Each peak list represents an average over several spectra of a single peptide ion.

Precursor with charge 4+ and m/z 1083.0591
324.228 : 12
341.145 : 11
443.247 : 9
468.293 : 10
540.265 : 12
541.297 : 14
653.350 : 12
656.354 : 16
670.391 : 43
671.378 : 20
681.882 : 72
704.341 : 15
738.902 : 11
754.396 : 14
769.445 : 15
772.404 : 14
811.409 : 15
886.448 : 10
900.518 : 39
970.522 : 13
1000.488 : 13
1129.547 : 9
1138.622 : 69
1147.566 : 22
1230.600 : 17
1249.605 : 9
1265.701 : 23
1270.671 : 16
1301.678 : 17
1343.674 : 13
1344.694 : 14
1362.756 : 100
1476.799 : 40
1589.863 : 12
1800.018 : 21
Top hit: LTVEDLTGGNFTITN[Deamidated]GGVFGSLM[Oxidation]STPIINPPQSAILGMHAIK
Confidence in the match: 90%
Modifications: deamidation on N15 and oxidation on M23; Monoisotopic mass: 4328.2072 Da; Intensity explained: 70%; Protein match: Dihydrolipoyllysine-residue succinyltransferase component of 2-oxoglutarate dehydrogenase complex (sucB, P0AFG6); Residues the ladder does not order: L1-E4, D5-T7, T12-T25, P26-I27, P31-I35, G37-M38, H39-K42
Ions assigned: 468.293 -> y4; 656.354 -> y6; 769.445 -> y7; 1265.701 -> y12; 1362.756 -> y13; 681.882 -> y13^2; 1476.799 -> y14; 738.902 -> y14^2; 1589.863 -> y15; 1800.018 -> y17; 900.518 -> y17^2; 443.247 -> b4; 772.404 -> b7; 886.448 -> b9; 1000.488 -> b10; 1147.566 -> b11; 540.265 -> b5-H2O; 653.350 -> b6-H2O; 754.396 -> b7-H2O; 811.409 -> b8-H2O; 1129.547 -> b11-H2O; 1230.600 -> b12-H2O; 1343.674 -> b13-H2O; 324.228 -> PII internal; 1344.694 -> b13-H2O 13C

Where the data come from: The sample material stems from Escherichia coli. Fragmentation method: HCD.